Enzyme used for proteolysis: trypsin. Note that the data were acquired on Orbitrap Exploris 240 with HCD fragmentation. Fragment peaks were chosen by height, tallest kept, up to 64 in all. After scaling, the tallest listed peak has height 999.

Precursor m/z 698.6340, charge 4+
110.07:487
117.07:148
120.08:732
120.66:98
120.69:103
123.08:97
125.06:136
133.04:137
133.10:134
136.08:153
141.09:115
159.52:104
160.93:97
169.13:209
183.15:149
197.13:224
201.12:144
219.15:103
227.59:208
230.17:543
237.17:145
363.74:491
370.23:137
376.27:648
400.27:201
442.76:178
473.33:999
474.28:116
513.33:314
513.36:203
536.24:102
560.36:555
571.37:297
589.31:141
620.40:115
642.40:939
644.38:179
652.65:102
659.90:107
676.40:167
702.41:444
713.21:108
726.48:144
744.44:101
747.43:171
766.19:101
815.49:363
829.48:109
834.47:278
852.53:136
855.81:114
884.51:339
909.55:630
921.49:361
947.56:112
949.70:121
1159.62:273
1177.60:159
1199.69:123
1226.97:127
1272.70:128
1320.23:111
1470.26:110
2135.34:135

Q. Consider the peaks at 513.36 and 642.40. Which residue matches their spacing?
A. The spacing of 129.04 matches glutamate (E), whose residue mass is 129.04.

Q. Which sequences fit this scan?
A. [TMT6plex]-GLLEPLGLAC[Carbamidomethyl]TFIDDISAYHK[TMT6plex]
Match confidence: 99%

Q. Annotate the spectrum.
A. [(110.07, "imm H"), (120.08, "imm F"), (133.04, "imm C(cam)"), (136.08, "imm Y"), (230.17, "tag ion"), (376.27, "y1"), (400.27, "b2"), (474.28, "y6 2+"), (513.33, "y2"), (513.36, "b3"), (589.31, "y8 2+"), (642.40, "b4"), (676.40, "y3"), (747.43, "y4"), (834.47, "y5"), (852.53, "b6"), (909.55, "b7"), (947.56, "y6"), (1177.60, "y8"), (1272.70, "y9-H2O")]

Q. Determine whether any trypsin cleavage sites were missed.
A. Zero.